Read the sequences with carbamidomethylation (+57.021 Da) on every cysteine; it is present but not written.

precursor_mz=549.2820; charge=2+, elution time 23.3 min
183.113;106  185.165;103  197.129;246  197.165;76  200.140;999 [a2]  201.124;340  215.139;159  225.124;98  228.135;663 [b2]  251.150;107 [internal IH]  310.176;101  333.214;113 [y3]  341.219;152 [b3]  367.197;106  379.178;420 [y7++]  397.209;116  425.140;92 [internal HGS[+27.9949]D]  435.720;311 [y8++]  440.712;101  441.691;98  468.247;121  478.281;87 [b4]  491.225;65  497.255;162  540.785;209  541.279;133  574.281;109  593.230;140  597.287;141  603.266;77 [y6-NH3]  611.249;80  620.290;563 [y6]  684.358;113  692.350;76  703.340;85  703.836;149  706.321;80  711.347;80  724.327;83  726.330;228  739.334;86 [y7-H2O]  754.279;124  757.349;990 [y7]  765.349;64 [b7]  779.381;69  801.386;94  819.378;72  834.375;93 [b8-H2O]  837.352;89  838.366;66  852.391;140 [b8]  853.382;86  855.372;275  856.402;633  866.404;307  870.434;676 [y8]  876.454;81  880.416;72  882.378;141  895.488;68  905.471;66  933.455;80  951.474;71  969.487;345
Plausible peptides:
- NIIHGS[+27.9949]DSVK: 0.85
Modified residues: formylation on S6 | Calculated mass: 1096.5513 Da | Mass error: -1.7 ppm | Bonds covered: 5 of 9 | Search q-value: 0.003 | Neutral mass: 1096.549 Da | Stretches of unproven order: N1-I2, G5-D7, V9-K10

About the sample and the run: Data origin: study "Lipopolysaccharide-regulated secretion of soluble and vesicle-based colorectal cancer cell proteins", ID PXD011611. The sample is from Homo sapiens. Recorded for this sample: health: colorectal cancer. Proteins were cut into peptides with trypsin. Fragmentation was carried out by HCD, with Q Exactive as the instrument.